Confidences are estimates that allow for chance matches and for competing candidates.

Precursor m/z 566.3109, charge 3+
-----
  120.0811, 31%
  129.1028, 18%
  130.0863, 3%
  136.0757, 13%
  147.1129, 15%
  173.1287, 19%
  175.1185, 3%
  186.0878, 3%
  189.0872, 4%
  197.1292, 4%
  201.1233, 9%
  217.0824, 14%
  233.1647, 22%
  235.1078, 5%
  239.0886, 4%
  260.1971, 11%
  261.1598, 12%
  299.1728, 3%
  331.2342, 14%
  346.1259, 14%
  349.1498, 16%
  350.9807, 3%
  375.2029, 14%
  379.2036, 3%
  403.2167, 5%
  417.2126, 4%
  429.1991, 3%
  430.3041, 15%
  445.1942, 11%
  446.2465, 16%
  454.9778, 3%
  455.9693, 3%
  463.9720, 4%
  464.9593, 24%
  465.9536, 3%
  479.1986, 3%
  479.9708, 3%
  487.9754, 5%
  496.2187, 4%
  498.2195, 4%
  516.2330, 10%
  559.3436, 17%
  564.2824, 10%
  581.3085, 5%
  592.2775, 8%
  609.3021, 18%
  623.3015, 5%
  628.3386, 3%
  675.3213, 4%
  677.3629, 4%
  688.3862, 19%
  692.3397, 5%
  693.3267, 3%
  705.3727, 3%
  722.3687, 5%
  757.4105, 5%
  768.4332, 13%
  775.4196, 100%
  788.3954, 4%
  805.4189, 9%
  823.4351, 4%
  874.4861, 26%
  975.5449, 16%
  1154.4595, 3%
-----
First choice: FLNAYITVSEEVALK - secure
PTMs: none | Chemical formula: C79H125N17O24 | Monoisotopic mass: 1695.9083 Da | Intensity explained: 74% | Source protein: Glutamyl-tRNA(Gln) amidotransferase subunit A, mitochondrial (QRSL1, Q9H0R6) | Stretches of unproven order: F1-L2, A4-Y5
Ion assignments:
147.11  y1 +K
260.20  y2 +L
331.23  y3 +A
430.30  y4 +V
559.34  y5 +E
688.39  y6 +E
775.42  y7 +S
874.49  y8 +V
975.54  y9 +T
261.16  b2 +FL
375.20  b3 +N
609.30  b5 +AY
823.44  b7 +IT
129.10  y1-H2O
130.09  y1-NH3
757.41  y7-H2O
592.28  b5-NH3
805.42  b7-H2O
233.16  a2
581.31  a5
173.13  TV-CO internal
186.09  NA internal
189.09  SE-CO internal
201.12  TV internal
217.08  SE internal
235.11  AY internal
299.17  LNA internal
346.13  SEE internal
349.15  NAY internal
429.20  EEVA internal
445.19  VSEE internal
120.08  imm. F
136.08  imm. Y

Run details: Organism of origin: Homo sapiens. The digest was prepared with trypsin. Fragmentation: HCD.